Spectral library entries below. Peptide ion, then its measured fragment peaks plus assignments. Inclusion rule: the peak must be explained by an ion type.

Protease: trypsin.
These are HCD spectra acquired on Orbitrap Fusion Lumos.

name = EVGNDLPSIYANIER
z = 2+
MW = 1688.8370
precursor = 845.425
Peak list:
• 1062.561: 1000 [y9]
• 497.201: 252 [b5-H2O]
• 765.391: 165 [y6]
• 201.124: 163 [a2]
• 287.100: 143 [int(GND)]
• 1175.645: 86 [y10]
• 136.076: 81 [imm(Y)]
• 175.120: 80 [y1]
• 965.508: 72 [y8]
• 211.109: 67 [b2-H2O]
• 602.328: 62 [y5]
• 229.119: 53 [b2]
• 383.158: 47 [b4-NH3]
• 1290.670: 44 [y11]
• 531.785: 44 [y9^2+]
• 878.476: 42 [y7]
• 172.072: 38 [int(GN)]
Match probability: 99%

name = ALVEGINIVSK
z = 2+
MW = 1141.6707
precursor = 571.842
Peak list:
• 86.097: 1000 [imm(L/I)]
• 157.134: 744 [a2]
• 129.103: 653 [y1-H2O]
• 185.129: 526 [b2]
• 730.449: 453 [y7]
• 859.491: 444 [y8]
• 958.560: 289 [y9]
• 147.113: 201 [y1]
• 84.081: 162 [imm(K-NH3)]
• 284.198: 148 [b3]
• 84.045: 131 [imm(E-H2O)]
• 102.055: 129 [imm(E)]
• 130.087: 115 [y1-NH3]
• 234.146: 114 [y2]
Match probability: 99%

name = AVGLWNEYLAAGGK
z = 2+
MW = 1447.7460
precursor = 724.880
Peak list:
• 143.118: 1000 [a2]
• 228.135: 877 [b3]
• 516.316: 511 [y6]
• 922.464: 487 [y9]
• 1108.543: 487 [y10]
• 171.113: 434 [b2]
• 159.092: 399 [imm(W)]
• 403.232: 346 [y5]
• 332.194: 295 [y4]
• 129.103: 284 [y1-H2O]
• 147.113: 278 [y1]
• 679.379: 271 [y7]
• 261.157: 262 [y3]
• 808.422: 231 [y8]
• 136.076: 215 [imm(Y)]
• 200.140: 195 [a3]
• 130.087: 154 [y1-NH3]
Match probability: 99%

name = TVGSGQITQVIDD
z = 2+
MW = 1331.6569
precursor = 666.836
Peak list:
• 249.072: 1000 [y2]
• 173.129: 568 [a2]
• 229.119: 449 [int(ID)]
• 201.124: 427 [b2]
• 854.439: 278 [b9-H2O]
• 872.449: 267 [b9]
• 134.045: 248 [y1]
• 231.062: 245 [y2-H2O]
• 643.343: 228 [b7]
• 185.165: 223 [int(VI-CO)]
• 230.114: 221 [int(TQ)]
• 625.332: 220 [b7-H2O]
• 971.518: 195 [b10]
• 329.183: 178 [int(TQV)]
• 362.157: 161 [y3]
• 530.259: 159 [b6]
• 512.249: 153 [b6-H2O]
• 953.506: 141 [b10-H2O]
• 213.160: 132 [int(VI)]
• 726.380: 120 [b8-H2O]
• 330.142: 110 [int(GSGQ)]
• 101.071: 105 [imm(Q)]
Match probability: 99%

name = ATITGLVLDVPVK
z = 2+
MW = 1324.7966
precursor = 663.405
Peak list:
• 129.103: 1000 [y1-H2O]
• 147.113: 429 [y1]
• 343.235: 387 [y3]
• 130.087: 253 [y1-NH3]
• 268.166: 233 [b3-H2O]
• 939.586: 155 [y9]
• 1040.632: 152 [y10]
• 173.093: 144 [b2]
• 769.480: 143 [b8]
Match probability: 99%

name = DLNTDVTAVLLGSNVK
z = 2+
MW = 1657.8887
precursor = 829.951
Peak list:
• 1001.600: 1000 [y10]
• 201.124: 924 [a2]
• 504.279: 708 [y5]
• 730.447: 632 [y7]
• 617.363: 446 [y6]
• 900.552: 413 [y9]
• 216.098: 369 [int(NT)]
• 229.119: 327 [b2]
• 1100.669: 318 [y11]
• 1215.695: 308 [y12]
• 343.162: 243 [b3]
• 331.126: 215 [int(NTD)]
• 447.258: 191 [y4]
• 444.210: 176 [b4]
• 1316.743: 173 [y13]
• 559.238: 152 [b5]
• 541.227: 146 [b5-H2O]
• 360.225: 135 [y3]
• 313.115: 129 [int(NTD-H2O)]
• 228.135: 100 [int(LN)]
• 147.113: 93 [y1]
• 426.200: 85 [b4-H2O]
• 640.295: 84 [b6-H2O]
• 641.281: 83 [b6-NH3]
• 198.088: 81 [int(NT-H2O)]
• 129.103: 79 [y1-H2O]
• 542.214: 77 [b5-NH3]
• 188.103: 77 [int(NT-CO)]
• 658.306: 73 [b6]
• 430.194: 64 [int(NTDV)]
• 929.459: 58 [b9]
• 741.342: 54 [b7-H2O]
• 130.087: 53 [y1-NH3]
• 812.380: 53 [b8-H2O]
Match probability: 99%